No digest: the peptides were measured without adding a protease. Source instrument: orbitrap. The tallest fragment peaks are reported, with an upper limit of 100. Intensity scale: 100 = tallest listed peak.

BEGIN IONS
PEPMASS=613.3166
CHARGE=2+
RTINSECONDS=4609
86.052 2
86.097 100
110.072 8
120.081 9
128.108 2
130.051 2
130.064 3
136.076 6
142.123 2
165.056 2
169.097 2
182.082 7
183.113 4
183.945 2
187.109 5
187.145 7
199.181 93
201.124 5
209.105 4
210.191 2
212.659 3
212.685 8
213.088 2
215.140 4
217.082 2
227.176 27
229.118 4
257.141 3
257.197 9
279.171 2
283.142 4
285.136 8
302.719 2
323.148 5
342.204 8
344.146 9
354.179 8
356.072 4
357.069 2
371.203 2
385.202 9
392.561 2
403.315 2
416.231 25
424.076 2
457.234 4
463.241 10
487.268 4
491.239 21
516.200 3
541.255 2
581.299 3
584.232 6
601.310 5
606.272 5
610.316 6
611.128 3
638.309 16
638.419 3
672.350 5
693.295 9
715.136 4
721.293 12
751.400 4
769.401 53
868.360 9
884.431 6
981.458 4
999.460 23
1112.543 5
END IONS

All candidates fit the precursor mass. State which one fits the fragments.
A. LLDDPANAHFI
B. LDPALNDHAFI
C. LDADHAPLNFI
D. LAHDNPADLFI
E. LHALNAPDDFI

A, which is LLDDPANAHFI. Matched fragment ions of the b and y series: 13 for A, 4 for B, 3 for C, 2 for D and 3 for E.

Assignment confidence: very strong
Marked peaks: 86.10: imm. L/I, 199.18: a2, 769.40: y7, 227.18: b2, 416.23: y3, 999.46: y9, 491.24: int PANAH, 638.31: int PANAHF, 385.20: y7++, 120.08: imm. F, 344.15: int LDD, 285.14: int HF, 354.18: int PANA, 110.07: imm. H, 342.20: b3, 884.43: y8, 1112.54: y10, 672.35: y6, 323.15: int NAH, 601.31: y5, 201.12: int LD-CO, 283.14: int PAN, 229.12: int LD, 457.23: b4, 209.11: int AH, 487.27: y4, 257.14: int HF-CO, 279.17: y2, 169.10: int PA, 213.09: int DP